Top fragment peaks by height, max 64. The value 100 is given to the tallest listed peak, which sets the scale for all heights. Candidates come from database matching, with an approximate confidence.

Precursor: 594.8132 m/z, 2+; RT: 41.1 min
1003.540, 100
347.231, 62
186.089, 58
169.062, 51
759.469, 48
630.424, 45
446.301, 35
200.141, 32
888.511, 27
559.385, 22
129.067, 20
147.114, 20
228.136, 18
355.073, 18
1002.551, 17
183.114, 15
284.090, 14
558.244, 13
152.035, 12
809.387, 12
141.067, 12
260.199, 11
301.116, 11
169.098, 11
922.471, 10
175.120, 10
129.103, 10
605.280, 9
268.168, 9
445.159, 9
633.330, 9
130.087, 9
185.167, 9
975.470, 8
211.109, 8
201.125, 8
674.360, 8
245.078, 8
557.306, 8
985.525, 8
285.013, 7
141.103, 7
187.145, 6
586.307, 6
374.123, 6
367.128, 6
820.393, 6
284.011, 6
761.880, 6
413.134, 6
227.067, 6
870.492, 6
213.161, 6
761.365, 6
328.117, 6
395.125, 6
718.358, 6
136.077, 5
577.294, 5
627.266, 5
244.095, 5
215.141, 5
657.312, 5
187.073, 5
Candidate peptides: {"GQN[Deamidated]EEALVSLK": "98%"}
Modified residues: deamidation on N3; Calculated monoisotopic mass: 1187.6034 Da; Cleavages seen: 9 of 10; Order taken from the database: G1-Q2
What each peak is: y1 = 147.114, y2 = 260.199, y3 = 347.231, y4 = 446.301, y5 = 559.385, y6 = 630.424, y7 = 759.469, y8 = 888.511, y9 = 1003.540, b2 = 186.089, b3 = 301.116, y1-H2O = 129.103, y1-NH3 = 130.087, y8-H2O = 870.492, y9-H2O = 985.525, b2-NH3 = 169.062, b3-NH3 = 284.090, b4-NH3 = 413.134, int. SL-H2O = 183.114, int. LV-CO = 185.167, int. SL = 201.125, int. LV = 213.161, int. N[Deamidated]E-H2O = 227.067, int. QN[Deamidated] = 244.095, int. N[Deamidated]E = 245.078, int. N[Deamidated]EE = 374.123, int. N[Deamidated]EEA = 445.159

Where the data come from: The sample originates from Homo sapiens. Cleaved with trypsin. The experiment used HCD for fragmentation.